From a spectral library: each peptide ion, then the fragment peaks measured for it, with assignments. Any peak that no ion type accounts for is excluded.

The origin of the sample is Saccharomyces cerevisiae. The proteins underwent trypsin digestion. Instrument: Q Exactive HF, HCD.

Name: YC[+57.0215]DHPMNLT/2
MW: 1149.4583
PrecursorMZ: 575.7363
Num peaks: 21
110.072 20 H immonium
120.066 40 y1
136.076 100 Y immonium
215.139 13 y2-H2O
233.149 8 y2
324.101 7 b2
329.182 7 y3-H2O
343.144 28 int. PMN
413.122 12 int. C[+57.0215]DH
439.132 5 b3
456.230 10 int. PMNL
459.665 14 b7^2
558.261 9 y5-NH3
673.240 9 b5
804.281 28 b6
890.330 24 a7
918.324 88 b7
970.378 6 y8-NH3
987.400 5 y8
1003.407 9 a8
1031.408 9 b8
Match confidence: firm, 99%

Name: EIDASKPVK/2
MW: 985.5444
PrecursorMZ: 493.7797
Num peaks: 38
129.102 60 y1-H2O
130.087 25 y1-NH3
147.113 37 y1
159.076 8 int. AS
169.134 9 int. PV-CO
187.072 5 int. DA
197.129 66 int. PV
198.124 5 int. SK-H2O
201.124 3 int. ID-CO
215.139 96 a2
216.134 19 int. SK
225.123 22 b2-H2O
226.155 3 int. KP
229.119 3 int. ID
243.135 8 b2
246.182 7 y2
274.104 4 int. DAS
315.202 9 y6^2
325.224 10 y3-H2O
340.151 26 b3-H2O
343.234 67 y3
358.162 3 b3
372.716 15 y7^2
402.198 3 int. DASK
411.187 6 b4-H2O
453.320 3 y4-H2O
471.330 12 y4
484.774 35 p-H2O^2
498.222 6 b5-H2O
558.362 31 y5
611.391 3 y6-H2O
629.398 32 y6
723.368 5 b7-H2O
726.415 6 y7-H2O
727.406 4 y7-NH3
744.426 100 y7
822.433 3 b8-H2O
857.514 4 y8
Match confidence: firm, 99%